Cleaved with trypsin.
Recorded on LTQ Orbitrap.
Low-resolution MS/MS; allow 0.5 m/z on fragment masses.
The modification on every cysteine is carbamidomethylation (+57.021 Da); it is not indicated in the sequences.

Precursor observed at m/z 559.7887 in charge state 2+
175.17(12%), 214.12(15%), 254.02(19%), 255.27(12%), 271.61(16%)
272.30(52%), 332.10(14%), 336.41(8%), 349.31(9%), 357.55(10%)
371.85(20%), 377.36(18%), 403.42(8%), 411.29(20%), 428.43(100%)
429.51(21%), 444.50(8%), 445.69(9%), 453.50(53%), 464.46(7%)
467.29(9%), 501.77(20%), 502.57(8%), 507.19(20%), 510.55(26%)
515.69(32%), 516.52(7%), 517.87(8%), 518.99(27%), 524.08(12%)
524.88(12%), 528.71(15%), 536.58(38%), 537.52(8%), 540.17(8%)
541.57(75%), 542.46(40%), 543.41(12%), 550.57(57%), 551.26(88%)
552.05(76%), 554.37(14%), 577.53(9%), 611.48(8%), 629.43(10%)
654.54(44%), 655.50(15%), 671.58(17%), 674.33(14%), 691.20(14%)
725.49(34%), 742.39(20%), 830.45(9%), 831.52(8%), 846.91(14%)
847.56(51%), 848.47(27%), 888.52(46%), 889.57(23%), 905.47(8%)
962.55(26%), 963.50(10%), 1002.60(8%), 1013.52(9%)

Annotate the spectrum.
428.43 [y3]; 551.26 [prec-H2O++]; 453.50 [y7++]; 272.30 [y2]; 847.56 [b7]; 848.47 [b7 M+1]; 510.55 [y8++]; 429.51 [y3 M+1]; 411.29 [y3-NH3]; 742.39 [y6]; 371.85 [y6++]; 377.36 [b3]; 671.58 [y5]; 214.12 [b2]; 674.33 [b6-NH3]; 255.27 [y2-NH3]; 175.17 [y1]; 349.31 [a3]; 830.45 [b7-NH3]; 1002.60 [y8-NH3]; 444.50 [y7-H2O++]; 905.47 [y7]; 336.41 [y5++]

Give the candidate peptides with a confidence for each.
#1 VNYANERPR (prob. 0.99)

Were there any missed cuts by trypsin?
No missed sites.